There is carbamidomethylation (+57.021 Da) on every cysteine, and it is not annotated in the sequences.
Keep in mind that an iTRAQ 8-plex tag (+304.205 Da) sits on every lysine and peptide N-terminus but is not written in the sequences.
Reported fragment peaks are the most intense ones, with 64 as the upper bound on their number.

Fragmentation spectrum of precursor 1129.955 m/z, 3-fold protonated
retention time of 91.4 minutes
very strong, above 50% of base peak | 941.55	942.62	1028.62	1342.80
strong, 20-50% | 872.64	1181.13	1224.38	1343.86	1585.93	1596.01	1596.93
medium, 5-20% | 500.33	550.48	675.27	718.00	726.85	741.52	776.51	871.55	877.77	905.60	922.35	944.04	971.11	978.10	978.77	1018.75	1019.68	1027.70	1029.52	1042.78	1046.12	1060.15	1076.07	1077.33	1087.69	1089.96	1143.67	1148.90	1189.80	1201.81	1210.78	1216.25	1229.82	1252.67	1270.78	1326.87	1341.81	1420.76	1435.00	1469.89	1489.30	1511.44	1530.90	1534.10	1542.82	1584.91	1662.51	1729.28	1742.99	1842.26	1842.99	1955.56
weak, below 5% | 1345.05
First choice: VANGLLGDQGLPGVFVLYELSPM[Oxidation]M[Oxidation]VK (90%)
PTMs: oxidation on M23 and oxidation on M24
Elemental formula: C140[13C]14H251N35[15N]2O43S2
Calculated mass: 3386.8443 Da
Backbone bonds with an ion: 11 of 25
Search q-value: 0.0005
Source protein: Endoplasmic reticulum-Golgi intermediate compartment protein (Ergic3, D3ZU83)
Location: 368-393
Order not fixed by the main ion series: V1-L6, G7-G10, P12-V14, E19-L20, P22-M24, V25-K26
Interpreted peaks: y2 +VK 550.48, y5 +PM[Oxidation]M[Oxidation] 941.55, y6 +S 1028.62, y8 +EL 1270.78, b6 872.64, b10 1229.82, b11 +L 1342.80, b14 +PGV 1596.01, b15 +F 1742.99, b16 +V 1842.26, b17++ +L 978.10, b20++ +YEL 1181.13, b21++ +S 1224.38, y8-H2O 1252.67, b5-H2O 741.52, b8-NH3 1027.70, a10 1201.81, y5 iso1 942.62, y6 iso1 1029.52, b11 iso1 1343.86, b14 iso1 1596.93

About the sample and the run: The sample was taken from Rattus rattus. The sample: material: INS-1E insulinoma cells; strain: INS-1E. enzyme=trypsin. Instrument used: LTQ Orbitrap Velos. Fragmentation used: CID. The fragment scans are low resolution (about ±0.5 m/z).